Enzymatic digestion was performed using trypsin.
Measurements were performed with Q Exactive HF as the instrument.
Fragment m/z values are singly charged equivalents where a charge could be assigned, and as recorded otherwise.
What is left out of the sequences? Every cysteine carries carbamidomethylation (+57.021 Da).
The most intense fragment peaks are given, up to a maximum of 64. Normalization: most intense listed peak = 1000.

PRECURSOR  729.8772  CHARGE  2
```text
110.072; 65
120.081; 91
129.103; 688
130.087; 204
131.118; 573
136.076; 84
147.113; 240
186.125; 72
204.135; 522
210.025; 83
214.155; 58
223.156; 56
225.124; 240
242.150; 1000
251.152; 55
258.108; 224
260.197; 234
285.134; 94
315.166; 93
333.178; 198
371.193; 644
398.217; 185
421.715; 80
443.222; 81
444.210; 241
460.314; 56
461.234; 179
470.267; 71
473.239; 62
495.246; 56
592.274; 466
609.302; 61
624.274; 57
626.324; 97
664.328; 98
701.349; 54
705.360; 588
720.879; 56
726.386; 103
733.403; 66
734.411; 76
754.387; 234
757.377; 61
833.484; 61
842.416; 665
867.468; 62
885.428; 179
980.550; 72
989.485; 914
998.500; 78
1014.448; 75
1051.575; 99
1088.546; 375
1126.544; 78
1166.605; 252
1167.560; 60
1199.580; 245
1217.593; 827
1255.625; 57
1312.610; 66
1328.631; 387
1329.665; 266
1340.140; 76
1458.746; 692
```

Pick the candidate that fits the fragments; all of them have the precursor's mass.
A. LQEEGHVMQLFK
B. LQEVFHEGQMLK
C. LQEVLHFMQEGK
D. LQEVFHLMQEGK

Pick D, LQEVFHLMQEGK. Counting the matched b and y ions gives 7 for A, 15 for B, 17 for C and 21 for D.

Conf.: 0.99
Assigned peaks:
  110.072 imm H
  120.081 imm F
  129.103 y(1)-H2O
  130.087 y(1)-NH3
  147.113 y(1)
  186.125 y(2)-H2O
  204.135 y(2)
  214.155 a(2)
  223.156 internal HL-CO
  225.124 b(2)-NH3
  242.150 b(2)
  251.152 internal HL
  258.108 internal QE
  285.134 internal FH
  315.166 y(3)-H2O
  333.178 y(3)
  371.193 b(3)
  398.217 internal FHL
  421.715 y(7)++
  443.222 y(4)-H2O
  444.210 y(4)-NH3
  461.234 y(4)
  470.267 b(4)
  495.246 y(8)++
  592.274 y(5)
  609.302 y(10)++
  664.328 y(11)-H2O++
  705.360 y(6)
  720.879 p-H2O++
  754.387 b(6)
  842.416 y(7)
  867.468 b(7)
  989.485 y(8)
  998.500 b(8)
  1088.546 y(9)
  1199.580 y(10)-H2O
  1217.593 y(10)
  1255.625 b(10)
  1312.610 b(11)
  1328.631 y(11)-NH3
  1458.746 p